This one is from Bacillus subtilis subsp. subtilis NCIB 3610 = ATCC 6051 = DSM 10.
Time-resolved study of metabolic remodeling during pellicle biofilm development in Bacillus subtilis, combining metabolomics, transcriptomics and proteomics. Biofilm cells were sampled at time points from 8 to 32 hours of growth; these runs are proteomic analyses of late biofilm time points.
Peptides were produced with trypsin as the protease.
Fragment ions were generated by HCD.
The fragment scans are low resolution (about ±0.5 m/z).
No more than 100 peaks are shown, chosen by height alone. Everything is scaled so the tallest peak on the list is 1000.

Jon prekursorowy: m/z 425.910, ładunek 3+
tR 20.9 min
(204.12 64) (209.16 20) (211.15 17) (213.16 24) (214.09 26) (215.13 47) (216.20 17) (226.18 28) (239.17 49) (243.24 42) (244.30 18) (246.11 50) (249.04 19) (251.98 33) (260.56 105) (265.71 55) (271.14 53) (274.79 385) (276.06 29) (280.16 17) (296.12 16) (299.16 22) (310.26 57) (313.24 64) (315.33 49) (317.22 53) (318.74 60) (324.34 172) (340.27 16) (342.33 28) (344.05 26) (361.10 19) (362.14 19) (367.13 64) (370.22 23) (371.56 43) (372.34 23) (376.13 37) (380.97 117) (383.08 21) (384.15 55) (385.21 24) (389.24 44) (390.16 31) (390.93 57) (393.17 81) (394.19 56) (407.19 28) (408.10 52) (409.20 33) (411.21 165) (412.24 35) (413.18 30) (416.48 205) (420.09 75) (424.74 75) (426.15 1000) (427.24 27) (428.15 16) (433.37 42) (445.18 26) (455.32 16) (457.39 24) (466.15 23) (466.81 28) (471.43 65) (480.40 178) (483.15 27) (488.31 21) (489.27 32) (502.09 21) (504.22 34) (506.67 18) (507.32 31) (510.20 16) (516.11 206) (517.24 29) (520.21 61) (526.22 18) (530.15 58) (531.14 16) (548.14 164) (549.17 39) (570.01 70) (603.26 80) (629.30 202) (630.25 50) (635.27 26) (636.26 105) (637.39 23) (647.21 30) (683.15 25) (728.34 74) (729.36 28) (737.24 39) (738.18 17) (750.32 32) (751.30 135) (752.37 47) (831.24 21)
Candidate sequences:
- HTTAHVLAQAVK - 99%
Matched intensity: 40%
Cleavages seen: 8 of 11
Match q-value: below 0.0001
Neutral mass: 1274.708 Da
Fragment matches: 274.79 (b5^2), 516.11 (y5 or b10^2), 416.48 (b8^2), 629.30 (y6), 480.40 (b9^2), 324.34 (b6^2), 411.21 (b4), 548.14 (b5), 380.97 (b7^2), 420.09 (precursor-18^3), 728.34 (y7), 570.01 (y11^2), 520.21 (a5), 530.15 (b5-18), 317.22 (y3), 246.11 (y2), 630.25 (y6 isotope), 433.37 (y8^2), 549.17 (b5 isotope), 412.24 (b4 isotope), 647.21 (b6), 729.36 (y7 isotope), 445.18 (y4), 531.14 (b5-18 isotope)